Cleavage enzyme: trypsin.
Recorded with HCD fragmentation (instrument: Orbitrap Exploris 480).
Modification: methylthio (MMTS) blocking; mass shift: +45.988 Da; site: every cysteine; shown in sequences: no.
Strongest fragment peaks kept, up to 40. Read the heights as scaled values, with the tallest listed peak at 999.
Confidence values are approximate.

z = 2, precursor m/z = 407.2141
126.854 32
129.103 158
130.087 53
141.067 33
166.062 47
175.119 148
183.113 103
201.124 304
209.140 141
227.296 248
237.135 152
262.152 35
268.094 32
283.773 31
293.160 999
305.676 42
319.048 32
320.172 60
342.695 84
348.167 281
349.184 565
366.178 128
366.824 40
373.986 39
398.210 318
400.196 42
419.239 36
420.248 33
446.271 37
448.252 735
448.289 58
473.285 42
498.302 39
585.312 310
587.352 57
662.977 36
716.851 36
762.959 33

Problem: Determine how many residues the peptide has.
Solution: 7 residues long.

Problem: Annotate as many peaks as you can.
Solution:
ion	m/z
y1	175.12
y2	262.15
y3	349.18
y4	448.25
y5	585.31
y5++	293.16
y6++	342.70
b3	366.18
b3-H2O	348.17
a2	201.12
prec-H2O++	398.21
internal VH-CO	209.14
internal VH	237.14

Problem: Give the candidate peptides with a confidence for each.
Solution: EVHVSSR
Match probability: 0.99
Other candidates: n/a

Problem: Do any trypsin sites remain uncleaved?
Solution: Missed sites: 0.